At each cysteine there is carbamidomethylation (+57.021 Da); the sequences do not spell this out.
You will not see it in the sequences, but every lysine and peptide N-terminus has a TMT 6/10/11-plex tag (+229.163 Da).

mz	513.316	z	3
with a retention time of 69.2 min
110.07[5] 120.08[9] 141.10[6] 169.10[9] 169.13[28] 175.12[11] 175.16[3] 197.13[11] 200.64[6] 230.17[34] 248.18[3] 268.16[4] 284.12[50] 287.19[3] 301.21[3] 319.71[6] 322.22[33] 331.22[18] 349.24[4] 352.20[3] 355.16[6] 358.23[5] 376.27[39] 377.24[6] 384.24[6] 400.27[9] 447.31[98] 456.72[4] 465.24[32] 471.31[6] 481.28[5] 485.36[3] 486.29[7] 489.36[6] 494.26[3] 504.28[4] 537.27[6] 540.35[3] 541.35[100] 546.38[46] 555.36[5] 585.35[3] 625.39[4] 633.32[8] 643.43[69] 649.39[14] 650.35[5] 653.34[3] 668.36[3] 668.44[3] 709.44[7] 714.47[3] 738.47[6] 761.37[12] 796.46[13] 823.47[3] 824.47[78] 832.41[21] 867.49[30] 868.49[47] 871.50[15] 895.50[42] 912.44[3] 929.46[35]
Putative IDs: {"TPLPADAPVAK": 0.99}
Modified residues: only the fixed ones | Calculated mass: 1536.9281 Da | From protein: CN hydrolase domain-containing protein (UPB1, A0ABI8A9B9) | Position in protein: 81-91 | Organism: Felis catus | Observed mass: 1536.926 Da
Assignments: internal PA-CO = 141.10, internal PA = 169.10, internal PV-CO = 169.13, internal PV = 197.13, whole tag = 230.17, internal APV = 268.16, internal PAD = 284.12, y4++ = 322.22, b1 = 331.22, internal PADA = 355.16, y1 = 376.27, a2 = 400.27, y2 = 447.31, internal PLPAD = 494.26, b3 = 541.35, y3 = 546.38, y4 = 643.43, b5 = 709.44, y5 = 714.47, b6 = 824.47, b7 = 895.50

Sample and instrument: Sample organism: Felis catus. Conditions of this sample: material: kidney cortex. Cleaved with trypsin. Measurements were performed with Orbitrap Fusion Lumos as the instrument.